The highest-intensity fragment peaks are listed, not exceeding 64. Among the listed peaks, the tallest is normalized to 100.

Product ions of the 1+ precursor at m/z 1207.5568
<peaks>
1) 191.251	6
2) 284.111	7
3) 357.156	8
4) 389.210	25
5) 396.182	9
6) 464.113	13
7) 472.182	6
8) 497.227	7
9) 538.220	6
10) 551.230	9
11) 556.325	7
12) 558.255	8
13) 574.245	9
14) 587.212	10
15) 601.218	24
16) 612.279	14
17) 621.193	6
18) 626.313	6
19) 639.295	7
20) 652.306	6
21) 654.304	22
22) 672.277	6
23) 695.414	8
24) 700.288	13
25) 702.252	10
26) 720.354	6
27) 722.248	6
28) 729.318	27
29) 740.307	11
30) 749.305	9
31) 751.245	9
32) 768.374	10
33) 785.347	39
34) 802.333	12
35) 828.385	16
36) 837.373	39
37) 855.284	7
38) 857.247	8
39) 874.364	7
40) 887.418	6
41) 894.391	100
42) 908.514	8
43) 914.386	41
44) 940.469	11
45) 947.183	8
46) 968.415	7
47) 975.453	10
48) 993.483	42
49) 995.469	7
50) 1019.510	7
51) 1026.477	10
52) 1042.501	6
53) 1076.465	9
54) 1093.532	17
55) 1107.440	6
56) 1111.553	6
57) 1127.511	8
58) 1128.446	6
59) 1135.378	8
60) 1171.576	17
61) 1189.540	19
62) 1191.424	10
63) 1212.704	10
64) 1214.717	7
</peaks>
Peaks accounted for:
mz,ion
740.307,y6
837.373,y7
894.391,y8
993.483,y9
654.304,b7
785.347,b8
914.386,b9
1042.501,b10
975.453,y9-H2O
626.313,a7
1189.540,prec-H2O
Best candidate: DVVGPEGMEKF 99%
Modified residues: none
Elemental formula: C53H82N12O18S
Theoretical neutral mass: 1206.5591 Da
Explained intensity: 40%
Cleavages seen: 8 of 10
Species: Homo sapiens
Measured neutral mass: 1206.550 Da
Residues whose order the peaks leave open: D1-V2, E6-G7

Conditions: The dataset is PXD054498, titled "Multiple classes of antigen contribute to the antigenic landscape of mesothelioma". This sample is of Homo sapiens origin. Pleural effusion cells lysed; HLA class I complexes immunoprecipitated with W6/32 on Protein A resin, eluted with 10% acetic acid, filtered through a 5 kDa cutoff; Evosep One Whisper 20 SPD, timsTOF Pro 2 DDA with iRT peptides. Experimental condition: material: pleural effusion cells; clinical group: epithelioid malignant pleural mesothelioma; extract: HLA class I peptides (W6/32 immunoprecipitation). Peptides analyzed as is, no protease digest. Instrument for these spectra: Bruker Daltonics timsTOF series.